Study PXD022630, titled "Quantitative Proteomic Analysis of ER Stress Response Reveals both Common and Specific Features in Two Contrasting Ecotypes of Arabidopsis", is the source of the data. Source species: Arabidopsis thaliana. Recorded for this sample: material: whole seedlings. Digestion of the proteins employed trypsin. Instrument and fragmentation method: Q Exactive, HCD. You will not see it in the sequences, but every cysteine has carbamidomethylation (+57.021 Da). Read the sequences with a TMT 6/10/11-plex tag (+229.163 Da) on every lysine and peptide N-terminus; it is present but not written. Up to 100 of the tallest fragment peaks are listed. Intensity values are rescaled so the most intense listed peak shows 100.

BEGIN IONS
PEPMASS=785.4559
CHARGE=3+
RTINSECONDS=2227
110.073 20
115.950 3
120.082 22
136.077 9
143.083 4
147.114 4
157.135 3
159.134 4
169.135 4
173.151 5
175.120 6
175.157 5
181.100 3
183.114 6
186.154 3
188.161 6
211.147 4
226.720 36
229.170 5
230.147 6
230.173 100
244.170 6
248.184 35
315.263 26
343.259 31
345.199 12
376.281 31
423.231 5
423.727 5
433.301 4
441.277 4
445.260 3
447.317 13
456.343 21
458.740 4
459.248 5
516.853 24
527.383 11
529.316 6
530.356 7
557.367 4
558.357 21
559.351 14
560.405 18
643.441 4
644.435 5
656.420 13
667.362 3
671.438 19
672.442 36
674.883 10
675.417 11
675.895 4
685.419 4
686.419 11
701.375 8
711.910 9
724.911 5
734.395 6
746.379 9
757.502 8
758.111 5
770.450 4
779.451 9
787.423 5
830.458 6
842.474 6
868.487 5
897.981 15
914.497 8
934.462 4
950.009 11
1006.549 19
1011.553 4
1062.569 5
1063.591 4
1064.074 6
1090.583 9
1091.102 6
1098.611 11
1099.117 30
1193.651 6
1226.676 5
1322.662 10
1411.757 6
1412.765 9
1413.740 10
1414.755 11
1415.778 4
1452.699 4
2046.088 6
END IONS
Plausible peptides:
1. ILAEEFGW[+31.9898]DKDLAK, probability 85%
Mods: dioxidation on W8 | Precursor mass error: +13.6 ppm | Share of listed intensity explained: 41% | Cleavages seen: 9 of 13 | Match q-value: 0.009 | Measured neutral mass: 2353.346 Da | Stretches of unproven order: E5-F6, G7-D9, K10-D11
Interpreted peaks: 376.281 y1, 447.317 y2, 560.405 y3, 516.853 y5++, 711.910 y8++, 914.497 y11++, 950.009 y12++, 1006.549 y13++, 343.259 b1, 456.343 b2, 527.383 b3, 656.420 b4, 1322.662 b9, 897.981 b11++, 674.883 y7-NH3++, 315.263 a1, 779.451 precursor-H2O+++, 120.082 imm. F, 230.173 whole tag